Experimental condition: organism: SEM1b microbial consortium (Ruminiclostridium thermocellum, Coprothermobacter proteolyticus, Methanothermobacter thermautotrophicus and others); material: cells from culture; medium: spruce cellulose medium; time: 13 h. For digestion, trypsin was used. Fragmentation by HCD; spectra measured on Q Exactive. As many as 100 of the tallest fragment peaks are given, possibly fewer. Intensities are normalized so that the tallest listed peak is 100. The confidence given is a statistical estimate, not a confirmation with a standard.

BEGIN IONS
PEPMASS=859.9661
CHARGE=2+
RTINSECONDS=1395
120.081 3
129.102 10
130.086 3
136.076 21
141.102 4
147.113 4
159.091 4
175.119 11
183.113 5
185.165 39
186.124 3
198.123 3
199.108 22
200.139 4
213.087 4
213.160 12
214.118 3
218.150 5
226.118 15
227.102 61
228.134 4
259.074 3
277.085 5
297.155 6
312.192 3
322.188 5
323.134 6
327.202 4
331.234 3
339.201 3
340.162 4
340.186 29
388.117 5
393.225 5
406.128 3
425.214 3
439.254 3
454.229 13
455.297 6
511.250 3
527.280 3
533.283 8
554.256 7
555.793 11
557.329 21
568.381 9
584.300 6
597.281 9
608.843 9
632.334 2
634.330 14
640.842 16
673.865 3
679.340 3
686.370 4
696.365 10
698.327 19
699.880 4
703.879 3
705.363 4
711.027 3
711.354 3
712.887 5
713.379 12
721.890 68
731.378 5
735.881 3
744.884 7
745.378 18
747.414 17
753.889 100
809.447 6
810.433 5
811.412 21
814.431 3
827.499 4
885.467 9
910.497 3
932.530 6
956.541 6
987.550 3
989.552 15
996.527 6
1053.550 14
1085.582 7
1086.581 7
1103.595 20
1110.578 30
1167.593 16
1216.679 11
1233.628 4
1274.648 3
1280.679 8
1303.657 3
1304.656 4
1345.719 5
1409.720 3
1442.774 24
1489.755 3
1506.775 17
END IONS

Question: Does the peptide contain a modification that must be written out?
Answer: Yes. Modification list: carbamidomethylation on K8 and oxidation on M12.

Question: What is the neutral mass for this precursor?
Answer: Using (m/z − 1.00728) × 2, the mass is 1717.918 Da.

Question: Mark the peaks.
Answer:
mz,ion
175.12,y1+ +R
322.19,y2+ +F
393.23,y3+ +A
597.28,y5+ +GM[Oxidation]
698.33,y6+ +T
811.41,y7+ +L
996.53,y8+ +K[Carbamidomethyl]
1053.55,y9+ +G
527.28,y9++
1167.59,y10+ +N
584.30,y10++
1280.68,y11+ +L
640.84,y11++
1409.72,y12+ +E
705.36,y12++
1506.78,y13+ +P
753.89,y13++
810.43,y14++ +I
213.16,b2+ +VI
439.25,b4+ +PE
533.28,y5-CH4SO+
634.33,y6-CH4SO+
747.41,y7-CH4SO+
932.53,y8-CH4SO+
989.55,y9-CH4SO+
1103.60,y10-CH4SO+
1216.68,y11-CH4SO+
608.84,y11-CH4SO++
632.33,y11-NH3++
1345.72,y12-CH4SO+
1442.77,y13-CH4SO+
1489.76,y13-NH3+
721.89,y13-CH4SO++
744.88,y13-H2O++
745.38,y13-NH3++
185.17,a2+
340.19,int. IPE
454.23,int. PELN
511.25,int. PELNG
696.37,int. PELNGK[Carbamidomethyl]
120.08,imm. F

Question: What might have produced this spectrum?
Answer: VIPELNGK[Carbamidomethyl]LTGM[Oxidation]AFR
Confidence: highly likely

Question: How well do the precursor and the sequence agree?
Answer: Against the calculated m/z of 859.9665, the error is -0.5 ppm.